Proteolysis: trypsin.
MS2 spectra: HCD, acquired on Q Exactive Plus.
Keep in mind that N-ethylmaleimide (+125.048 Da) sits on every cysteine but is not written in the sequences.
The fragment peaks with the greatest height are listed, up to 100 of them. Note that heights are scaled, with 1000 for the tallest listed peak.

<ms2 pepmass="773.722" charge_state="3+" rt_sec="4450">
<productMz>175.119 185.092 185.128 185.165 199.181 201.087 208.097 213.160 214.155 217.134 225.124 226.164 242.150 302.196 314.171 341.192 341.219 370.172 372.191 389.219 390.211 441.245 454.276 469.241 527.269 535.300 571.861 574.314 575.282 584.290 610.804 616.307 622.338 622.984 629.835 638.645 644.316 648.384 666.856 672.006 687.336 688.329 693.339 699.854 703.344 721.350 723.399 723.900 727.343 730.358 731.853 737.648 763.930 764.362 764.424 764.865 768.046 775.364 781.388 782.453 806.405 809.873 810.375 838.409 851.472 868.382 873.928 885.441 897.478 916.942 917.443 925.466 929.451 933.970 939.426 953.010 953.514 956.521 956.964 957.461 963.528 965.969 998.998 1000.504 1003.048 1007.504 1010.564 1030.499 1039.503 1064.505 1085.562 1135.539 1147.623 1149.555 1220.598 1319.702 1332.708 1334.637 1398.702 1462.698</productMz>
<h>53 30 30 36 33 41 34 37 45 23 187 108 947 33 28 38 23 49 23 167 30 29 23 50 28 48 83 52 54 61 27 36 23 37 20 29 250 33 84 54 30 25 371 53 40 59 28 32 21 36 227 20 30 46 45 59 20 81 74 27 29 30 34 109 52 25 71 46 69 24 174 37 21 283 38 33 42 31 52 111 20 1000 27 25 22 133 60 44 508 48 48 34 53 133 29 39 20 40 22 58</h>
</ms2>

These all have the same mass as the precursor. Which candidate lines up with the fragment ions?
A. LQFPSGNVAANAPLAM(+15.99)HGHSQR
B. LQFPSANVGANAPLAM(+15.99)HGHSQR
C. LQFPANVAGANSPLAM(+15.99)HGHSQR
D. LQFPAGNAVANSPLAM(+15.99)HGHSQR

(B)
b and y ions that find a matching peak: 19 for A, 23 for B, 15 for C and 14 for D.

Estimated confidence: confident, 99%
Peak labels:
mz,ion
175.119,y(1)
185.092,internal PS
185.128,internal LA
214.155,a(2)
225.124,b(2)-NH3
242.150,b(2)
370.172,internal PSAN
372.191,b(3)-NH3
389.219,b(3)
390.211,y(3)
469.241,b(4)-NH3
527.269,y(4)
575.282,y(10)++
584.290,y(5)
610.804,y(11)++
644.316,y(19)+++
693.339,y(20)+++
699.854,y(14)-CH4SO++
703.344,y(13)++
721.350,y(6)
731.853,y(14)++
768.046,prec-NH3+++
781.388,y(15)++
806.405,y(16)-CH4SO++
838.409,y(16)++
868.382,y(7)
873.928,y(17)++
885.441,y(18)-CH4SO++
917.443,y(18)++
933.970,y(19)-CH4SO++
939.426,y(8)
956.964,b(19)-NH3++
957.461,y(19)-NH3++
965.969,y(19)++
1007.504,y(20)-CH4SO++
1030.499,y(20)-H2O++
1039.503,y(20)++
1064.505,b(21)-NH3++
1085.562,y(10)-CH4SO
1149.555,y(10)
1220.598,y(11)
1334.637,y(12)
1398.702,y(14)-CH4SO
1462.698,y(14)